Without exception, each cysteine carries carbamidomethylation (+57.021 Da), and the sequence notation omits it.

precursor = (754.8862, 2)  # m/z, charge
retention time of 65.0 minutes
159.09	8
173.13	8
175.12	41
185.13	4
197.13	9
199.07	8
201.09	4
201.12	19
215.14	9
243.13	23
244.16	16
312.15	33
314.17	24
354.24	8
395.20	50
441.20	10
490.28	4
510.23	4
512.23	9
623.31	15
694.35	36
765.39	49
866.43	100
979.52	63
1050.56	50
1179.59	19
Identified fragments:
* 175.12 = y_1
* 395.20 = y_3
* 510.23 = y_4
* 623.31 = y_5
* 694.35 = y_6
* 765.39 = y_7
* 866.43 = y_8
* 979.52 = y_9
* 1050.56 = y_10
* 1179.59 = y_11
* 199.07 = b_2-H2O
* 312.15 = b_3-H2O
* 441.20 = b_4-H2O
* 512.23 = b_5-H2O
* 173.13 = int SL-CO
* 185.13 = int AL
* 197.13 = int LT-H2O
* 201.09 = int EA
* 201.12 = int SL
* 215.14 = int LT
* 243.13 = int LE
* 314.17 = int LEA
Match: ESLEALTAALDGYR (high)
Modified residues: none | Formula: C65H105N17O24 | Backbone bonds with an ion: 10 of 13 | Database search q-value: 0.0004 | Observed mass: 1507.758 Da | Residues whose order the peaks leave open: E1-L3, G12-Y13

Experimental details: Enzyme: trypsin. Data acquired on Q Exactive HF.